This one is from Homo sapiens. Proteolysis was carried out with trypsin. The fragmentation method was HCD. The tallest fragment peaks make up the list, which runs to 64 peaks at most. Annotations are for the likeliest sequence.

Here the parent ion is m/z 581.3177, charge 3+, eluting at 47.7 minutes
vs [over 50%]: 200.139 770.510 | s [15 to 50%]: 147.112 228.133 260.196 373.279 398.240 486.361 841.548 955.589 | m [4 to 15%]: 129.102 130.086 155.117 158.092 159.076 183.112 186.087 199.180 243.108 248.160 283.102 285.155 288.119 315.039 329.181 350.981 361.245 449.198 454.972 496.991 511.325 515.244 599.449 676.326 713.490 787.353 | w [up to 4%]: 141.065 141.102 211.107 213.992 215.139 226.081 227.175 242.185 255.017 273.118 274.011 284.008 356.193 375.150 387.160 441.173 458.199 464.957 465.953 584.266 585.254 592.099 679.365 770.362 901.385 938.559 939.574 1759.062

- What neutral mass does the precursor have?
  1740.931 Da, i.e. (m/z − 1.00728) × 3.

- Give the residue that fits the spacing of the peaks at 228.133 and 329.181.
  A gap of 101.048 fits threonine (T), residue mass 101.048.

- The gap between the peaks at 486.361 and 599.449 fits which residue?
  They sit 113.088 apart, and that matches leucine or isoleucine (L/I) (residue mass 113.084).

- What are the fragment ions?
  200.139	a2
770.510	y7
228.133	b2
373.279	y3
260.196	y2
147.112	y1
841.548	y8
955.589	y9
486.361	y4
398.240	internal GNLI
186.087	internal GQ
130.086	y1-NH3
129.102	y1-H2O
713.490	y6
599.449	y5
288.119	internal TGQ[Deamidated]
285.155	internal GNL
329.181	b3
159.076	internal TG
787.353	b8
199.180	internal LI-CO
515.244	b5
158.092	internal GQ-CO
243.108	internal QN
227.175	internal LI
938.559	y9-NH3
211.107	b2-NH3
356.193	internal AGNL
141.065	internal TG-H2O
584.266	b6-H2O
585.254	b6-NH3
375.150	internal TGQ[Deamidated]S
273.118	internal SGQ
215.139	internal LT
242.185	y2-H2O
387.160	internal SGQN

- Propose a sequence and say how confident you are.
  NLTGQ[Deamidated]SGQNAGNLIILK
How sure: high
Close rivals: none

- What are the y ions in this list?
  y1, y2, y3, y4, y5, y6, y7, y8 and y9.

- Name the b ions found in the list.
  b2, b3, b5 and b8.

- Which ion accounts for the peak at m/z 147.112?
  Peak at m/z 147.112, assigned y1: the last residue (K), charge 1+.

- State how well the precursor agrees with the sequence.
  The computed m/z is 581.3196; the error is therefore -3.3 ppm.